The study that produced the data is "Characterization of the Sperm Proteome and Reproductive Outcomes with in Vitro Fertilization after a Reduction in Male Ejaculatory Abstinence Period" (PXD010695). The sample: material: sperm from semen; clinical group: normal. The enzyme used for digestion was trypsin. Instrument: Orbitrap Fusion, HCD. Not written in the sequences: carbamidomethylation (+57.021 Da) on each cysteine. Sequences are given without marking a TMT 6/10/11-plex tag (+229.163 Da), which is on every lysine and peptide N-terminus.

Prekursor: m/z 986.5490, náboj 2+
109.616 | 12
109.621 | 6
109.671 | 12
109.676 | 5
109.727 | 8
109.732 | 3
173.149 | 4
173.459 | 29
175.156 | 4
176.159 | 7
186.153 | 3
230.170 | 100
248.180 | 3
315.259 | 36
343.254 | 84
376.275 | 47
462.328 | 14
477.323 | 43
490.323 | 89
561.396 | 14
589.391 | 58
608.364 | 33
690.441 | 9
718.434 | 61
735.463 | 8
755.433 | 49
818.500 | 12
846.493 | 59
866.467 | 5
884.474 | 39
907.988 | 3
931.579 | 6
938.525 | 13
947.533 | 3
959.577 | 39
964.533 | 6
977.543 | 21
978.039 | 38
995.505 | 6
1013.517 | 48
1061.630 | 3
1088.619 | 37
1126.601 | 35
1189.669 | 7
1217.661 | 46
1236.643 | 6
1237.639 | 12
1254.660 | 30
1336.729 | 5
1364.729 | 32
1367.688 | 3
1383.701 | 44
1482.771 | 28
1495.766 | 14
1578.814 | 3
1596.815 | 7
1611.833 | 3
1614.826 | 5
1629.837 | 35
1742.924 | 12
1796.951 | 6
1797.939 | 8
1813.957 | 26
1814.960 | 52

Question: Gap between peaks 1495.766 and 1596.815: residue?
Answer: gap=101.049; residue=threonine (T); residue mass=101.048

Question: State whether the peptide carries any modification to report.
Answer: No, none to report.

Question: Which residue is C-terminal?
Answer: The residue is lysine (K).

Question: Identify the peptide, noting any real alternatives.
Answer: LFVEQLEEFMTK (99%)

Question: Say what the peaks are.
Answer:
230.170,whole tag
315.259,a1
343.254,b1
376.275,y1
462.328,a2
477.323,y2
490.323,b2
561.396,a3
589.391,b3
608.364,y3
690.441,a4
718.434,b4
755.433,y4
818.500,a5
846.493,b5
866.467,y5-H2O
884.474,y5
931.579,a6
959.577,b6
977.543,prec-H2O²⁺
978.039,prec-NH3²⁺
995.505,y6-H2O
1013.517,y6
1088.619,b7
1126.601,y7
1189.669,a8
1217.661,b8
1236.643,y8-H2O
1237.639,y8-NH3
1254.660,y8
1336.729,a9
1364.729,b9
1383.701,y9
1482.771,y10
1495.766,b10
1578.814,b11-H2O
1596.815,b11
1611.833,y11-H2O
1629.837,y11